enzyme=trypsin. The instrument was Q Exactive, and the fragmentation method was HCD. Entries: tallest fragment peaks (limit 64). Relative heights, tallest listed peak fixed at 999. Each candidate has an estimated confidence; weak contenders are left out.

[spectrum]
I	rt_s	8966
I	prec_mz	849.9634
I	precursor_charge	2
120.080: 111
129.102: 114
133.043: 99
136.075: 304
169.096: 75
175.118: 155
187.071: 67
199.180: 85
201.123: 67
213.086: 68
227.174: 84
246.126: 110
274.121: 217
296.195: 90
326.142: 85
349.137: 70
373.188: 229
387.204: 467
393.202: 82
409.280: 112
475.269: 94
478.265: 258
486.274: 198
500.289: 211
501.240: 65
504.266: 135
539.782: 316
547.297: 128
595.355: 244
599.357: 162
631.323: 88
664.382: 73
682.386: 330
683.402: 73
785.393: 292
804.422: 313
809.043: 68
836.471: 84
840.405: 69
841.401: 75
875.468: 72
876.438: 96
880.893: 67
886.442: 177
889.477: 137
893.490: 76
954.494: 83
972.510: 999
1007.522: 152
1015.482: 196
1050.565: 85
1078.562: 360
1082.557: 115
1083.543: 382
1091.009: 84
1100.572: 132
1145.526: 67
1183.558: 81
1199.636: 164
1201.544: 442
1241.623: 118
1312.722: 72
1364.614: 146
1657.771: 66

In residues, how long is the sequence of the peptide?
16 residues long.

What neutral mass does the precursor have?
1697.912 Da; that is (m/z − 1.00728) times 2.

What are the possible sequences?
IIC(cam)LVQPAPAGTPAYK (99%)

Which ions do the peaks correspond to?
478.27 (y4), 804.42 (y8), 972.51 (y10), 1100.57 (y11), 1199.64 (y12), 1312.72 (y13), 227.17 (b2), 387.20 (b3), 500.29 (b4), 599.36 (b5), 129.10 (y1-H2O), 954.49 (y10-H2O), 1082.56 (y11-H2O), 1083.54 (y11-NH3), 199.18 (a2), 373.19 (int(C(cam)LV)), 486.27 (int(IC(cam)LV)), 133.04 (C(cam) immonium), 136.08 (Y immonium)

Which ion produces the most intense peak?
m/z 972.510 represents y10, namely the last 10 residues (PAPAGTPAYK), charge 1+.

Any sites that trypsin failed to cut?
The peptide contains none.

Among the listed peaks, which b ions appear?
b2, b3, b4 and b5.

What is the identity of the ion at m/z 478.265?
Ion: y4. m/z: 478.265. Corresponds to the last 4 residues (PAYK), charge 1+.